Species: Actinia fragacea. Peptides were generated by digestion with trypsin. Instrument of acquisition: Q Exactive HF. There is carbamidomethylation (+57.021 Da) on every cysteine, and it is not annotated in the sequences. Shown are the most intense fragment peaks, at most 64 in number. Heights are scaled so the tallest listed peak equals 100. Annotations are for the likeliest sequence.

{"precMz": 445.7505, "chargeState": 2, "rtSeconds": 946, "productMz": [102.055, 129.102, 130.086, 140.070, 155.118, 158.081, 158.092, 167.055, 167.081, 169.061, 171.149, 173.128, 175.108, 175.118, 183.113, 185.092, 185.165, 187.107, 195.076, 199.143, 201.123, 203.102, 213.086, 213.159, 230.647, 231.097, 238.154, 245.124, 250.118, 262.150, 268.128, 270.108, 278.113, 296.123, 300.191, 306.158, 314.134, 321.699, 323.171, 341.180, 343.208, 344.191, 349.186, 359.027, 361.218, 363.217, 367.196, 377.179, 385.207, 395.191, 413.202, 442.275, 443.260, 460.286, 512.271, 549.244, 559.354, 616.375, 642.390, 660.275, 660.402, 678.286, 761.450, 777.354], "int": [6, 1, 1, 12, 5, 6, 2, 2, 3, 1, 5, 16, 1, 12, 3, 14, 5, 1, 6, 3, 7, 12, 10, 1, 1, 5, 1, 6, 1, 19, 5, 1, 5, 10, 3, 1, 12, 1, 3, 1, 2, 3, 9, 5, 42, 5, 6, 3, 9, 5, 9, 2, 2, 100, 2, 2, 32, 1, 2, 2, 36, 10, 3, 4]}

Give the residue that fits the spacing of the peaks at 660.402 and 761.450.
Subtraction gives 101.048, which matches the residue mass of threonine (T) (101.048).

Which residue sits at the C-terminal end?
Arginine, i.e. R.

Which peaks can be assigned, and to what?
a(1) at 102.06, y(1)-NH3 at 158.09, VV-CO internal at 171.15, TV-CO internal at 173.13, y(1) at 175.12, TV-H2O internal at 183.11, VS internal at 187.11, VV internal at 199.14, TV internal at 201.12, a(2) at 203.10, b(2)-H2O at 213.09, y(4)++ at 230.65, b(2) at 231.10, y(2)-NH3 at 245.12, y(2) at 262.15, TVV internal at 300.19, b(3)-H2O at 314.13, y(6)-H2O++ at 321.70, y(3)-H2O at 343.21, y(3)-NH3 at 344.19, y(3) at 361.22, b(4)-H2O at 413.20, y(4)-H2O at 442.28, y(4)-NH3 at 443.26, y(4) at 460.29, b(5)-H2O at 512.27, y(5) at 559.35, y(6)-H2O at 642.39, y(6) at 660.40, y(7) at 761.45

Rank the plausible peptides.
- ETTVVVSR | secure, 99%

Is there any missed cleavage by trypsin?
No missed sites.

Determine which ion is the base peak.
m/z 460.286 is labelled y(4), which refers to the last 4 residues (VVSR), charge 1+.

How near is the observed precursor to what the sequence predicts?
The mass error is -0.5 ppm, as the calculated m/z is 445.7507.

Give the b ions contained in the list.
b2.